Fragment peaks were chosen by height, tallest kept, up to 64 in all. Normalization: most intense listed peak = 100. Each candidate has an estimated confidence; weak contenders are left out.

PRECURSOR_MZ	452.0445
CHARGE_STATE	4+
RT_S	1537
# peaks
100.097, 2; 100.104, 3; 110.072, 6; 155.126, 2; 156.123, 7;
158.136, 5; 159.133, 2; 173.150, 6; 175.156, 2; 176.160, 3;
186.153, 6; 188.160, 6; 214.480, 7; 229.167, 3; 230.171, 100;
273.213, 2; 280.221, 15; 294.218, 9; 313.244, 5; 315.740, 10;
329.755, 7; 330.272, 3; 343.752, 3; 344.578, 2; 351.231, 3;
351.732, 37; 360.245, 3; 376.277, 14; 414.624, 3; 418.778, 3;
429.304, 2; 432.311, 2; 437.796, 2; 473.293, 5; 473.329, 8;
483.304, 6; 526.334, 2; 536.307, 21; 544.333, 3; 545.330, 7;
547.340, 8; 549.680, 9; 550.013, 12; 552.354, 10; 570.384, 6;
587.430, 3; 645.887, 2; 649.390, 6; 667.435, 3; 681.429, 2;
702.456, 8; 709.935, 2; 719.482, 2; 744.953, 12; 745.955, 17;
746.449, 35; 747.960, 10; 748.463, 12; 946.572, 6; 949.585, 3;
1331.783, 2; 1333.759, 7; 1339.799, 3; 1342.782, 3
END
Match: [+229.1629]-K[+229.1629]DK[+229.1629]PLC[+57.0215]K[+229.1629] (almost certain)
Modified residues: a TMT 6/10/11-plex tag on the N-terminus, a TMT 6/10/11-plex tag on K1, a TMT 6/10/11-plex tag on K3, carbamidomethylation on C6 and a TMT 6/10/11-plex tag on K7 | Molecular formula: C70[13C]16H149N15[15N]4O19S | Calculated mass: 1804.1416 Da | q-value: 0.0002 | Precursor neutral mass: 1804.149 Da | Residues the ladder does not order: none
Marked peaks: 230.171: whole tag, 294.218: b1^2, 351.732: b2^2, 376.277: y1, 536.307: y2, 552.354: y5^2, 587.430: b1, 649.390: y3, 702.456: b2, 746.449: y4

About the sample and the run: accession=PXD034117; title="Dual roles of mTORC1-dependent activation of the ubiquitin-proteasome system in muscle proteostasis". Biological source: Mus musculus. The digest was prepared with trypsin. Source instrument: Q Exactive HF.